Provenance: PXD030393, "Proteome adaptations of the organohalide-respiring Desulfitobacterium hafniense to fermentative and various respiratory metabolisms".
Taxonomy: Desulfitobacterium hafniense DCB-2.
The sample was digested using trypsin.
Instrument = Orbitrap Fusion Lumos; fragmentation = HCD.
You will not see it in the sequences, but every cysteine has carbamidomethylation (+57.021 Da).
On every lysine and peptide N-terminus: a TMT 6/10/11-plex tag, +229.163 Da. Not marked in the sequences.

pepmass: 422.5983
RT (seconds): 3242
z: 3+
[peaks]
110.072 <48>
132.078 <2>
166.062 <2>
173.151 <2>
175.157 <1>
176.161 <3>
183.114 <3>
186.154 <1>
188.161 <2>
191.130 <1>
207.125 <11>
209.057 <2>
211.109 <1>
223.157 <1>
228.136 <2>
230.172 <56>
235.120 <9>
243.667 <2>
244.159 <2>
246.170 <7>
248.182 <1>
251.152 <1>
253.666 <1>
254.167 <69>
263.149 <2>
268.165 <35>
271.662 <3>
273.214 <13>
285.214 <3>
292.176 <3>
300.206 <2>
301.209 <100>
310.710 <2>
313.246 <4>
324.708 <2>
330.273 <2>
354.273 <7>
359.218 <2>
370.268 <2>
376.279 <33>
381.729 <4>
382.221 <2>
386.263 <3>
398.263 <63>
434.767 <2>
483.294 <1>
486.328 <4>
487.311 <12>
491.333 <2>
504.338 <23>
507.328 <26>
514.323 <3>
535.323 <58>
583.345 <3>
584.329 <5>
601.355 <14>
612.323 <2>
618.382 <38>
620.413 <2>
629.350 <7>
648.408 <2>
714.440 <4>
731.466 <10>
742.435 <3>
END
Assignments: y1 = 376.279; y2 = 504.338; y3 = 618.382; y4 = 731.466; y5²⁺ = 434.767; y6²⁺ = 483.294; b1 = 301.209; b2 = 398.263; b3 = 535.323; b3²⁺ = 268.165; b4 = 648.408; b4²⁺ = 324.708; b5²⁺ = 381.729; y2-H2O = 486.328; y2-NH3 = 487.311; y2-NH3²⁺ = 244.159; y3-NH3 = 601.355; y4-NH3 = 714.440; a1 = 273.214; a2 = 370.268; a3 = 507.328; a4 = 620.413; int PH-CO = 207.125; int HL-CO = 223.157; int LN = 228.136; int PH = 235.120; int HL = 251.152; imm(H) = 110.072; whole tag = 230.172
Putative peptide: APHLNQK
Estimated confidence: 0.99
Monoisotopic mass: 1264.7658 Da
Precursor error: +5.8 ppm
Explained intensity: 78%
Backbone bonds with an ion: 6 of 6
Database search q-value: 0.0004
Taxon: Desulfitobacterium hafniense
Precursor neutral mass: 1264.773 Da
Residues the ladder does not order: none